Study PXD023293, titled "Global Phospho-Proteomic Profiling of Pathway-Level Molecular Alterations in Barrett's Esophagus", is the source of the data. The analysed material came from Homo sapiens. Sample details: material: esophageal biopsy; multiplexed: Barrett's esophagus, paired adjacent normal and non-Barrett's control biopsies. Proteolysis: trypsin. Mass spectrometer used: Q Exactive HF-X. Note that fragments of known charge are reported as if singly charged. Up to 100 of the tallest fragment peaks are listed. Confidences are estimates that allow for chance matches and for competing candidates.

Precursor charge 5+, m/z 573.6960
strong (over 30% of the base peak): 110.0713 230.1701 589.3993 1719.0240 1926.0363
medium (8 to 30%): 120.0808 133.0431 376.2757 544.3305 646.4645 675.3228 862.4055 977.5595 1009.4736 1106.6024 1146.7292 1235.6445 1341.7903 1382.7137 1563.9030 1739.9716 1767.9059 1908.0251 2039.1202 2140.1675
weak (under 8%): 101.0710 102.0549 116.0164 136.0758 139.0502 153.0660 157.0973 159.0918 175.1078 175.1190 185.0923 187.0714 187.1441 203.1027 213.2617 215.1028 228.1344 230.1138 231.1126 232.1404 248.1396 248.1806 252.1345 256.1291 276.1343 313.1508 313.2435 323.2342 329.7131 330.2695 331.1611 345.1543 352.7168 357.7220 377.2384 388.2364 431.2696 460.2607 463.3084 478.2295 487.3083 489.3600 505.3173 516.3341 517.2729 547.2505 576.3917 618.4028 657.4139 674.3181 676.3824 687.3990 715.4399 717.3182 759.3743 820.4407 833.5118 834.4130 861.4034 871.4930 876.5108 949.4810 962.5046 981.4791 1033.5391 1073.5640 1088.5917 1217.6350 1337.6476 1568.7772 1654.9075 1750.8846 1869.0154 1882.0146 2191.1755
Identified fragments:
376.2757 y1 +K[+229.1629]
589.3993 y3 +GR
352.7168 y4^2 +D
388.2364 y5^2 +A
876.5108 y6 +T
977.5595 y7 +T
1106.6024 y8 +E
1235.6445 y9 +E
1382.7137 y10 +F
1739.9716 y11 +K[+229.1629]
1869.0154 y12 +E
1926.0363 y13 +G
2039.1202 y14 +L
2140.1675 y15 +T
203.1027 b2 +TT
331.1611 b3 +Q
478.2295 b4 +F
687.3990 y4-17
1088.5917 y8-18
1217.6350 y9-18
1908.0251 y13-18
185.0923 b2-18
313.1508 b3-18
547.2505 b5-18
175.1078 a2
187.0714 internal GE
230.1138 internal TQ
248.1396 internal QF-28
276.1343 internal QF
487.3083 internal EK[+229.1629]
544.3305 internal GEK[+229.1629]
657.4139 internal LGEK[+229.1629]
101.0710 imm. Q
102.0549 imm. E
120.0808 imm. F
133.0431 imm. C(cam)
230.1701 intact tag
Sequence: TTQFSC[+57.0215]TLGEK[+229.1629]FEETTADGRK[+229.1629] (confident)
Monoisotopic mass: 2863.4428 Da | Order not shown by the fragments: S5-C6, G19-R20